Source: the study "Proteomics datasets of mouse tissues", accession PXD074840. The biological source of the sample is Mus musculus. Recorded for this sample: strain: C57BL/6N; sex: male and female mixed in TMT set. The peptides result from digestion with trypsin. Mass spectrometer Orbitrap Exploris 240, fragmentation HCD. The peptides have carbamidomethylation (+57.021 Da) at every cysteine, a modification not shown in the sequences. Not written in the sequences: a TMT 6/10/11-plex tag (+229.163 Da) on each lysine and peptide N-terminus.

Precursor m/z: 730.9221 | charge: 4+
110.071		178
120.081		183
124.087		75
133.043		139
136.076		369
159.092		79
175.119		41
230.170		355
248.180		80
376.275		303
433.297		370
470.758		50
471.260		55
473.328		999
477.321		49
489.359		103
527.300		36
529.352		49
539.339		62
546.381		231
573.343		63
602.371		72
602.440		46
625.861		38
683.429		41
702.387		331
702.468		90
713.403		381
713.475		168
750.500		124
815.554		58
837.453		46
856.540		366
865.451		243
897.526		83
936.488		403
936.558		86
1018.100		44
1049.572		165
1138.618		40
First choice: TIEEYAICPDLKVDLGVLGK (0.99)
Formula: C124[13C]12H225N26[15N]3O38S | Share of listed intensity explained: 59% | Cleavages seen: 13 of 19 | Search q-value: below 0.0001 | Source protein: Phosphoglucomutase-1 (Pgm1, Q9D0F9) | Location: 153-172 | Organism: Mus musculus | Order not shown by the fragments: T1-E3, P9-D10, L11-D14
Fragment matches:
936.488: b(6)
433.297: y(2)
136.076: Imm-Y
856.540: y(12)++
230.170: cleaved tag
702.387: b(4)
376.275: y(1)
865.451: b(5)
546.381: y(3)
1049.572: b(7)
133.043: Imm-C(cam)
750.500: y(10)++
702.468: y(5)
936.558: y(13)++
897.526: internal PDLKVD
573.343: b(3)
815.554: y(6)
529.352: y(3)-NH3
837.453: a(5)
683.429: internal PDLK
1138.618: b(16)++